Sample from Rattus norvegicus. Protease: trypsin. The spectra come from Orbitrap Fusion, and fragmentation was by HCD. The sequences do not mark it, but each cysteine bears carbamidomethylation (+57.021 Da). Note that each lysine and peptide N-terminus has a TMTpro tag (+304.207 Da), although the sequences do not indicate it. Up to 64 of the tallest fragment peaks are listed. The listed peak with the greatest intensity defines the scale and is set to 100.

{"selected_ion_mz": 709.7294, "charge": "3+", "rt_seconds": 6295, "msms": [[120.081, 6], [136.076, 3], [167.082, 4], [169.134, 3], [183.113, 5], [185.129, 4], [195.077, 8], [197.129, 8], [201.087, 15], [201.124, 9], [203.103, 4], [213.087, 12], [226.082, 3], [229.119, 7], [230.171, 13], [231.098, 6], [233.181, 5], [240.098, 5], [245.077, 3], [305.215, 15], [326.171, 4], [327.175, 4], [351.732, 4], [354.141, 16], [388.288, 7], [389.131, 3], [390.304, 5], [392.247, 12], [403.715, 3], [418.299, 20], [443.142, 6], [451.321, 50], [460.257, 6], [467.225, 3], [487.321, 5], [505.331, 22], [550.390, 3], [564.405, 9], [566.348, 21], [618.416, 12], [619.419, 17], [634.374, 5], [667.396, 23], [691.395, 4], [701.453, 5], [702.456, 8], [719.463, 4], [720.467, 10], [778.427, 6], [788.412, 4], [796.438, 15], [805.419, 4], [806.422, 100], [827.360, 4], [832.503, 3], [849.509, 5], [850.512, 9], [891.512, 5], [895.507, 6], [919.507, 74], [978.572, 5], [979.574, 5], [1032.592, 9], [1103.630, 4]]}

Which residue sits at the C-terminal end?
K, lysine.

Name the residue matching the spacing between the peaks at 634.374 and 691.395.
The distance between the peaks is 57.021, which fits the residue mass of glycine (G), 57.021.

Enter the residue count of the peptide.
Peptide length = 14 residues.

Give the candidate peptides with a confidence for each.
ISEGDLIAEVETDK
Match confidence: 0.99
Could also be: n/a

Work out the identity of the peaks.
806.422 = b5, 919.507 = b6, 451.321 = y1, 667.396 = y3, 505.331 = b2, 566.348 = y2, 418.299 = b1, 305.215 = whole tag, 796.438 = y4, 201.087 = int(AE), 213.087 = int(ET-H2O), 1032.592 = b7, 201.124 = int(DL-CO), 229.119 = int(DL), 231.098 = int(ET), 778.427 = y4-H2O, 895.507 = y5, 634.374 = b3, 487.321 = b2-H2O, 390.304 = a1, 891.512 = a6, 691.395 = b4, 185.129 = int(IA), 1103.630 = b8, 203.103 = int(ET-CO), 788.412 = b5-H2O, 389.131 = int(SEGD)

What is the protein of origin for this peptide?
Dihydrolipoyllysine-residue acetyltransferase component of pyruvate dehydrogenase complex, mitochondrial (Dlat, P08461), residues 110 to 123.

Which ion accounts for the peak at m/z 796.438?
At m/z 796.438: y4, corresponding to the last 4 residues (ETDK), charge 1+.

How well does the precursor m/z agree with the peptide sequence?
The m/z calculates to 709.7274, so the error is +2.8 ppm.